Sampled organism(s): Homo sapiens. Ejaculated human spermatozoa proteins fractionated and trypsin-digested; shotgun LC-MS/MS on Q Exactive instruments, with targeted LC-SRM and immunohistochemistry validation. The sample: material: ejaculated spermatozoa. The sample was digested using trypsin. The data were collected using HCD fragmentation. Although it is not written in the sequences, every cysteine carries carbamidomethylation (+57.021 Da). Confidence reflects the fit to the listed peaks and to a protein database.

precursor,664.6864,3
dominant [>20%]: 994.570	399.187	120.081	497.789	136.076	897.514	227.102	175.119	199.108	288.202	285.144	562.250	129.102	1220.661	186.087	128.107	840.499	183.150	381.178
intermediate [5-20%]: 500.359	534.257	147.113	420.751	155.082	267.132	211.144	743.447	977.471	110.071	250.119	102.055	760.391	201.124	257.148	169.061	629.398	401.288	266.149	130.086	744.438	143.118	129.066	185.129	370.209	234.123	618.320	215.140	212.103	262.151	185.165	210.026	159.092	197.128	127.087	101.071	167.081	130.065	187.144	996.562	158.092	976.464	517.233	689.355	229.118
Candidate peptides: {"(+42.01)-LENYPIPEPGPNEVLLR": "99%"}
Modified residues: acetylation on the N-terminus; Share of listed intensity explained: 67%; Backbone bonds with an ion: 13 of 16; From protein: Sorbitol dehydrogenase (SORD, Q00796); Residues: 22-38
Annotated peaks: 102.055 = imm(E), 127.087 = int PG-CO, 128.107 = a1, 136.076 = imm(Y), 155.082 = int PG, 158.092 = y1-NH3, 175.119 = y1, 183.150 = int PI-CO, 199.108 = int PE-CO, 201.124 = int EV-CO, 211.144 = int PI, 212.103 = int PN, 227.102 = int PE, 229.118 = int EV, 257.148 = a2, 267.132 = b2-H2O, 285.144 = b2, 288.202 = y2, 381.178 = b3-H2O, 399.187 = b3, 401.288 = y3, 420.751 = y7++, 497.789 = y9++, 500.359 = y4, 534.257 = a4, 562.250 = b4, 629.398 = y5, 743.447 = y6, 840.499 = y7, 897.514 = y8, 994.570 = y9, 1220.661 = y11
Probably co-isolated: GQIAIPSVFVSEAASQDLR, charge 3, m/z 663.35; its peaks: 186.087 = b2, 370.209 = b4, 618.320 = y5, 689.355 = y6, 760.391 = y7, 976.464 = y9